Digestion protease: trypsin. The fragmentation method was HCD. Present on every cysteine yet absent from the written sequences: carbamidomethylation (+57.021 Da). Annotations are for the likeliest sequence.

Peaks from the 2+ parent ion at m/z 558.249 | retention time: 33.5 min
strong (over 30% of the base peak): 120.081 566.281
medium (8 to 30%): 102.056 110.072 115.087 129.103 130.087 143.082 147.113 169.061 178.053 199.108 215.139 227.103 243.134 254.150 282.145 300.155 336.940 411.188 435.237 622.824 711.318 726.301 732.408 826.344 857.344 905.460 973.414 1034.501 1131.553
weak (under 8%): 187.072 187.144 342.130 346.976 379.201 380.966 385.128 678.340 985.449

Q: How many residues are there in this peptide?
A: 10 residues in total.

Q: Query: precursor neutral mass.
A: 1114.483 Da, obtained as 2 × (m/z − 1.00728).

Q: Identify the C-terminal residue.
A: The residue is lysine (K).

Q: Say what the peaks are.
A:
* 147.113 = y1
* 379.201 = y3
* 711.318 = y6
* 826.344 = y7
* 973.414 = y8
* 143.082 = b2
* 129.103 = y1-H2O
* 130.087 = y1-NH3
* 115.087 = a2
* 120.081 = imm F

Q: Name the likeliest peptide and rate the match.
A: AAFDCTATMK, 0.99

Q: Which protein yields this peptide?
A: Pyruvate carboxylase, mitochondrial (PC, P11498), residues 846 to 855.

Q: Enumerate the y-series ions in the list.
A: y1, y3, y6, y7 and y8.